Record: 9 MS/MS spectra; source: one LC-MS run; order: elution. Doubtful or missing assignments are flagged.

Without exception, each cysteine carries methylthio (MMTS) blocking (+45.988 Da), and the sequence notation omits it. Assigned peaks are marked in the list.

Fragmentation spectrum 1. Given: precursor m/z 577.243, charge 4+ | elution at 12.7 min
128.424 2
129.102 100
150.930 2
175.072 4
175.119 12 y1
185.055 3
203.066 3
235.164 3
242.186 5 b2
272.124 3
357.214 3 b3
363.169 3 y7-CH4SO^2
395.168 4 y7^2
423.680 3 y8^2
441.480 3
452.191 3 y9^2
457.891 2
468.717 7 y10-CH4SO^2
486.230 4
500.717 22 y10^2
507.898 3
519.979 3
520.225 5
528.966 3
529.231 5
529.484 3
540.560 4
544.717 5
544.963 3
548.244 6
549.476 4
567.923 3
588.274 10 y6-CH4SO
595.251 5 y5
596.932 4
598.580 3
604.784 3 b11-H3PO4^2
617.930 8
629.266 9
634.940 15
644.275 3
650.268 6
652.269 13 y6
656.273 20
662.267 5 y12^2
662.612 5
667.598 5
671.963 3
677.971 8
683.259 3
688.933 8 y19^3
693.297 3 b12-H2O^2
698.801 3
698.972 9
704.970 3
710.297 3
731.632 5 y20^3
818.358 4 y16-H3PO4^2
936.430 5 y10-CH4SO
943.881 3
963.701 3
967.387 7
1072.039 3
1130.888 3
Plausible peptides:
- IKDSEDSAHRS(ph)PGGHGSAM(ox)DR: strong
Mods: phosphorylation on S11 and oxidation on M19
Calculated monoisotopic mass: 2304.9543 Da
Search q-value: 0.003
Residues the ladder does not order: S4-H9, R10-S11, S17-D20

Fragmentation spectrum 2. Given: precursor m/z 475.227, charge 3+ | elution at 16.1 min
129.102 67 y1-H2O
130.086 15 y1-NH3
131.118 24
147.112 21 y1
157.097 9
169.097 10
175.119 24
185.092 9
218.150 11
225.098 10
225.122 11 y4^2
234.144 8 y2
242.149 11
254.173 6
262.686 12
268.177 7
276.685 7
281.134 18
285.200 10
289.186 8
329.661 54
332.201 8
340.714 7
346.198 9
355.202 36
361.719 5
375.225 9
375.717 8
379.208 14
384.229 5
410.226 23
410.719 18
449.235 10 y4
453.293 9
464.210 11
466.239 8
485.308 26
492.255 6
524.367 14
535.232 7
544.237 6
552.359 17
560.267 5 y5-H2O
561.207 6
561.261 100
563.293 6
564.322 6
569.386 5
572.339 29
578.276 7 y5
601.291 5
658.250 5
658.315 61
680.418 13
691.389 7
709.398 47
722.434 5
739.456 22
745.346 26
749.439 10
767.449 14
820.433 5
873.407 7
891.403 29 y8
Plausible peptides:
- M(ox)SGLKPSEESQSK: moderate

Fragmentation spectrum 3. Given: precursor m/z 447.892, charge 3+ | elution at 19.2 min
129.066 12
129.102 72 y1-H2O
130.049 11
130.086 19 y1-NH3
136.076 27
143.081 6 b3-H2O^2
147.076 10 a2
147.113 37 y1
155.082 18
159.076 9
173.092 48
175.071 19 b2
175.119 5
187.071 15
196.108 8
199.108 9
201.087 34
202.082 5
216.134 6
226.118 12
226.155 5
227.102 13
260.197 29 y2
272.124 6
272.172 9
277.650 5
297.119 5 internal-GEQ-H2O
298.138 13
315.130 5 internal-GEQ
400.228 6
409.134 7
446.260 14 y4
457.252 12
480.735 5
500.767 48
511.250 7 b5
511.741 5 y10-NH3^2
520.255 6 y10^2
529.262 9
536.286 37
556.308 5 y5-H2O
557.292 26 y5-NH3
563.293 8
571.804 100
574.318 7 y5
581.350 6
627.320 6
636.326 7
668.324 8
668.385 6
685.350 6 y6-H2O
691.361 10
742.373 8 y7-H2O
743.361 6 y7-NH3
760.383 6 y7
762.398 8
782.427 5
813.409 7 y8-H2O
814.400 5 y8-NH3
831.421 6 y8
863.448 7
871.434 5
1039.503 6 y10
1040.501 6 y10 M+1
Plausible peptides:
- SSKPE(-h2o)AGEQGELK: very weak
- SSKPEAGE(-h2o)QGELK: very weak
- S(-h2o)SKPEAGEQGELK: very weak
- SS(-h2o)KPEAGEQGELK: very weak
The site of the modification is ambiguous.

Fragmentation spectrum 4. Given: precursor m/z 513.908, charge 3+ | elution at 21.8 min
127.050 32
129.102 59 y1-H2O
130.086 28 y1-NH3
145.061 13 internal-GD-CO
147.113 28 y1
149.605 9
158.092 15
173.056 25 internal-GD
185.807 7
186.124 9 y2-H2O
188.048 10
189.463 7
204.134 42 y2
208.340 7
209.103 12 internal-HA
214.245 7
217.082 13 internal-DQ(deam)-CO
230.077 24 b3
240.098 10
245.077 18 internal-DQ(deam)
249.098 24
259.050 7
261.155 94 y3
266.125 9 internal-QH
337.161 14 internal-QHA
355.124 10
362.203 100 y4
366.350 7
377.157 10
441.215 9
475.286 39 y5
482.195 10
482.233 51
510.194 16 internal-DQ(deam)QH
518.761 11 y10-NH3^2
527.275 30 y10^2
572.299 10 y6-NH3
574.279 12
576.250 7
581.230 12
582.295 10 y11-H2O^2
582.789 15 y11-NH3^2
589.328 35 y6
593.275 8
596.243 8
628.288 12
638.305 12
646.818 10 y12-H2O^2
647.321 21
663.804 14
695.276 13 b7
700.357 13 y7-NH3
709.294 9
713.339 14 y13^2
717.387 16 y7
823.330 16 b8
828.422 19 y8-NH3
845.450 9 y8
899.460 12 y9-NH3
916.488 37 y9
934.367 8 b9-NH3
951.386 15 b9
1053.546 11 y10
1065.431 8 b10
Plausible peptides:
- GGDQ(deam)QHAQQNLTGGK: weak
- GGDQQ(deam)HAQQNLTGGK: weak
The site of the modification is ambiguous.

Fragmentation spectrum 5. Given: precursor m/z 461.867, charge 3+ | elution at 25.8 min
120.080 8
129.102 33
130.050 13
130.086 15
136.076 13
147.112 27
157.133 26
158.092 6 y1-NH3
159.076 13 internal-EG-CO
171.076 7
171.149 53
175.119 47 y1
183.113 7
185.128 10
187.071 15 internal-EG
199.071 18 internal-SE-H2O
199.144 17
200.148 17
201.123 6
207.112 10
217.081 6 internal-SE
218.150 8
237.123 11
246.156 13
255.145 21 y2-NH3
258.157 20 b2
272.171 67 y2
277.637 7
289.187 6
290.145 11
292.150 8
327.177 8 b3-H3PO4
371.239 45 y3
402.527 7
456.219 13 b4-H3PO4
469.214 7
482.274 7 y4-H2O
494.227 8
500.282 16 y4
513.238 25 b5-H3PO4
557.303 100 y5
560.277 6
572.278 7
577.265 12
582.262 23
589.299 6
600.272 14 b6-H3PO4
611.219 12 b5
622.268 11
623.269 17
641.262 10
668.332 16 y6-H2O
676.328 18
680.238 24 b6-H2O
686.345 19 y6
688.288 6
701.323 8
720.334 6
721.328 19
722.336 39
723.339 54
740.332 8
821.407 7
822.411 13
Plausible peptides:
- RTS(ph)EGSEGEVPR: strong
Mods: phosphorylation on S3
Calculated monoisotopic mass: 1382.5827 Da
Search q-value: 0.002
Residues the ladder does not order: R1-T2, S3-G5

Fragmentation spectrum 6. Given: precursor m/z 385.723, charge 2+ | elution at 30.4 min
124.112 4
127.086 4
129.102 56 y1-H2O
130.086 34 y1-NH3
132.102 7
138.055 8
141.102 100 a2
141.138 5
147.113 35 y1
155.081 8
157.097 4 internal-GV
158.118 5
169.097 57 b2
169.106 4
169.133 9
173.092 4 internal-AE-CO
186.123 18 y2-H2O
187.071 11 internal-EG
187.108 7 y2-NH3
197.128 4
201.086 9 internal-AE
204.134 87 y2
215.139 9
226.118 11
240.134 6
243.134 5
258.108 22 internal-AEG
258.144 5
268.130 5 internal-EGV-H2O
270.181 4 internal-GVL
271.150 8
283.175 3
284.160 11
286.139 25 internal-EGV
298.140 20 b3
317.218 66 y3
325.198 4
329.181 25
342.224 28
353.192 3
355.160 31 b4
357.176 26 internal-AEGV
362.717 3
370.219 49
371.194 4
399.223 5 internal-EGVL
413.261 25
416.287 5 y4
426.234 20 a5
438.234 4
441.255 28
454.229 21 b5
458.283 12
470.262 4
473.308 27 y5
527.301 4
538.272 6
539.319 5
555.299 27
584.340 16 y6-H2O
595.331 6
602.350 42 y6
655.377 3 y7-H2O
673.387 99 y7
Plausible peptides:
- PAEGVLGK: very strong
Mods: none
Calculated monoisotopic mass: 769.4334 Da
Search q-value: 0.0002
Residues the ladder does not order: none

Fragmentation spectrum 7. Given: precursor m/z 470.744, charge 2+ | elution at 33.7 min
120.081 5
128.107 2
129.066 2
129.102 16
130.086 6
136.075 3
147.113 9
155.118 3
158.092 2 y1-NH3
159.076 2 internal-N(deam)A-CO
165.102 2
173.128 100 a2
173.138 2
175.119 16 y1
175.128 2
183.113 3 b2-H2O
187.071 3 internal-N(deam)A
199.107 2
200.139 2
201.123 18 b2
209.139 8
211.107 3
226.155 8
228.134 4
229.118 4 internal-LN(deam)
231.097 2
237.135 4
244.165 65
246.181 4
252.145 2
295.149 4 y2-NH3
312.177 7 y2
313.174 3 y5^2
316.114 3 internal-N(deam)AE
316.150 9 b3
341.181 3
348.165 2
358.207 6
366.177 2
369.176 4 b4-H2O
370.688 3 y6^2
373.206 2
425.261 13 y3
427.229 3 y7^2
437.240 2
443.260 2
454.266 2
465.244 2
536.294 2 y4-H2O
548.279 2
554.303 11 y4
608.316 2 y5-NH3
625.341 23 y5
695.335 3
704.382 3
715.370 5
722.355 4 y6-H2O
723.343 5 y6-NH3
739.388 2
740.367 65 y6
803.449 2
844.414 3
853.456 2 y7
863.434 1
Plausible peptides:
- SLN(deam)AEIHR: very strong
Mods: deamidation on N3
Calculated monoisotopic mass: 939.4774 Da
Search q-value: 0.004
Residues the ladder does not order: none

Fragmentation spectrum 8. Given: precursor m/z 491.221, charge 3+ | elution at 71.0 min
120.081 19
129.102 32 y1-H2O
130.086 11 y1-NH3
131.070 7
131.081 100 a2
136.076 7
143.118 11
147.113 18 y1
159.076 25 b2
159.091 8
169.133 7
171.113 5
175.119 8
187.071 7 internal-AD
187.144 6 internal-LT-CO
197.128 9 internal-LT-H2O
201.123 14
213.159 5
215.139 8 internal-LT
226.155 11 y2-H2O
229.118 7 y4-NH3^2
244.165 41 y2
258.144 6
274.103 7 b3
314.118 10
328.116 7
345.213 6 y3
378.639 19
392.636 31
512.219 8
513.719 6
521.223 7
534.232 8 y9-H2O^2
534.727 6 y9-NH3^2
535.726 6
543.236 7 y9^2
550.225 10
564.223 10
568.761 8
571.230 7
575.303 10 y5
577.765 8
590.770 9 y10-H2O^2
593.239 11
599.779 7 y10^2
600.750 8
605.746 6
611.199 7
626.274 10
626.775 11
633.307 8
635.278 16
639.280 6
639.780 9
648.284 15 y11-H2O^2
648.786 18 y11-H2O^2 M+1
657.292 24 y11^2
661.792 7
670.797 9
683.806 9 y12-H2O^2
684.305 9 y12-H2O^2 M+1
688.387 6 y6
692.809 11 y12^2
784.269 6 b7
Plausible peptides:
- SADLTEELTETPK, carrying a calcium ion in place of two protons (+37.947 Da) at an undetermined site: strong

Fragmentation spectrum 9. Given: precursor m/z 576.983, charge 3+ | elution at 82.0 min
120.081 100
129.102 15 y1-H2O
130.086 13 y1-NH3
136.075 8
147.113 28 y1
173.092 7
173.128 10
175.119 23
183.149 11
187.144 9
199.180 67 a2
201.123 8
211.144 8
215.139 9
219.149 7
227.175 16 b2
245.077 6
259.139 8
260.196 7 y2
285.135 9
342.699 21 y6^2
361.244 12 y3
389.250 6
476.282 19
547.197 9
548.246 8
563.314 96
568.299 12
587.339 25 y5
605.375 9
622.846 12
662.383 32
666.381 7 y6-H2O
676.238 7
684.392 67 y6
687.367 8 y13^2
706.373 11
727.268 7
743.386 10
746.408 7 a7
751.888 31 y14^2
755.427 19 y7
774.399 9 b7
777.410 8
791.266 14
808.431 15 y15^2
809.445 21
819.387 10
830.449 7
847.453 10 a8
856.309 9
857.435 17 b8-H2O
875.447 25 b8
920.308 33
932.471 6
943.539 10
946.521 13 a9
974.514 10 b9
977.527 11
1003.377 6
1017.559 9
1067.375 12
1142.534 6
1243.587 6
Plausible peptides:
- IIEEGPITVAPPETIK with a sodium ion in place of a proton (+21.982 Da) (unlocalised): strong

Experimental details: Sample species: Marchantia polymorpha. Proteins were proteolysed with trypsin. Acquisition: HCD on Orbitrap Exploris 480.